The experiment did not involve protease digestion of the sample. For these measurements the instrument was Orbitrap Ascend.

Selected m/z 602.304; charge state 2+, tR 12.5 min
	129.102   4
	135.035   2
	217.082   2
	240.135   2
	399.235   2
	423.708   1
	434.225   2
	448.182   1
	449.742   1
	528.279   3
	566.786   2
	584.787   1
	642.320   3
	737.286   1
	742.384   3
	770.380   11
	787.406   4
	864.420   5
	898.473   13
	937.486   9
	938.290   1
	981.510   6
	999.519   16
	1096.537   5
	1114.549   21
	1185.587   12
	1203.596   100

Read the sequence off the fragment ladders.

With a charge of 2+, the precursor at m/z 602.304 amounts to 1202.593 Da as a neutral molecule.

b series, read from the N-terminus, starting from a proton (1.007):
b ion 399.235: +398.228 = a gap, not read here
b ion 528.279: +129.044 = E
b ion 642.320: +114.041 = N
b ion 770.380: +128.060 = Q
b ion 898.473: +128.093 = K
b ion 999.519: +101.046 = T
b ion 1114.549: +115.030 = D
MH+ - H2O - last b ion: 71.04 = A

Together the steps give (398.228 Da)ENQKTDA, with each open stretch written as its mass.

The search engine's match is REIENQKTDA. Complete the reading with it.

398.228 = REI (calculated 398.228)
The peptide's calculated mass is 1202.589 Da.

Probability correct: 99%
Identified fragments: {"1203.596": "parent", "1114.549": "b9", "999.519": "b8", "898.473": "b7", "770.380": "b6", "981.510": "b8-H2O", "1096.537": "b9-H2O", "528.279": "b4", "642.320": "b5", "742.384": "a6", "399.235": "b3", "434.225": "y4", "449.742": "b7++"}